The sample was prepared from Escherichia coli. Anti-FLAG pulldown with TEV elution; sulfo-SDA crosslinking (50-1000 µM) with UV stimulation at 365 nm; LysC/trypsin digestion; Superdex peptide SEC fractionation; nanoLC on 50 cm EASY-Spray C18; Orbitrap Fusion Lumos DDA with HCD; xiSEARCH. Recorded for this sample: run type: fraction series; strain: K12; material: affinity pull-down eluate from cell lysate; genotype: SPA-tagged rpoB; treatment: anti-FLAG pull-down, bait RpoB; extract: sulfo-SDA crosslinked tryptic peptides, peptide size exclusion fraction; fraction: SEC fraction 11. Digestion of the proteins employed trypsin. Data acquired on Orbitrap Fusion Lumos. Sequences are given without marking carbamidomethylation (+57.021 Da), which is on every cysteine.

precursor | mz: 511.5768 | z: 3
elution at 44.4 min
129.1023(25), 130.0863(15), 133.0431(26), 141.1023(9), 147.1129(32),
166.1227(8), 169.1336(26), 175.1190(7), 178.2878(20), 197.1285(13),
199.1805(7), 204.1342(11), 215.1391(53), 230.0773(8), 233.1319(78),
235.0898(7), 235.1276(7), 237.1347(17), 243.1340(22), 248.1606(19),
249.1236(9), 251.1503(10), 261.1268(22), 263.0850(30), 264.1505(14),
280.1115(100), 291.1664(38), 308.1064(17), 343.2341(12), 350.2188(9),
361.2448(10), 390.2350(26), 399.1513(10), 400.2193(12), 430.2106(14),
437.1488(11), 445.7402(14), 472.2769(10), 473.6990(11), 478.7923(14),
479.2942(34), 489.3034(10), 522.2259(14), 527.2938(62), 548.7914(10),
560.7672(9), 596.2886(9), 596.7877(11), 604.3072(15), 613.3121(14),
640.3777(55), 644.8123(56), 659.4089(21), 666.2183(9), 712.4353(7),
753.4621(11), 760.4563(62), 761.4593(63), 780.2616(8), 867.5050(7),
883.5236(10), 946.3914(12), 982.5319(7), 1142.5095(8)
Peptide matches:
* CFENDNIIHVSGK (0.99)
Modified residues: only the fixed ones | Elemental formula: C65H101N19O22S | Intensity explained: 39% | Bonds covered: 11 of 12 | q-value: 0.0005 | Organism: Escherichia coli | Precursor neutral mass: 1531.709 Da | Stretches of unproven order: C1-F2
What each peak is:
- y1, 147.1129
- y2, 204.1342
- y3, 291.1664
- y4, 390.2350
- y5, 527.2938
- y5++, 264.1505
- y6, 640.3777
- y7, 753.4621
- y8, 867.5050
- y9, 982.5319
- y10++, 548.7914
- y11++, 613.3121
- b2, 308.1064
- b3, 437.1488
- b5, 666.2183
- b6, 780.2616
- y1-H2O, 129.1023
- y1-NH3, 130.0863
- y11-H2O++, 604.3072
- a1, 133.0431
- a2, 280.1115
- int IHV, 350.2188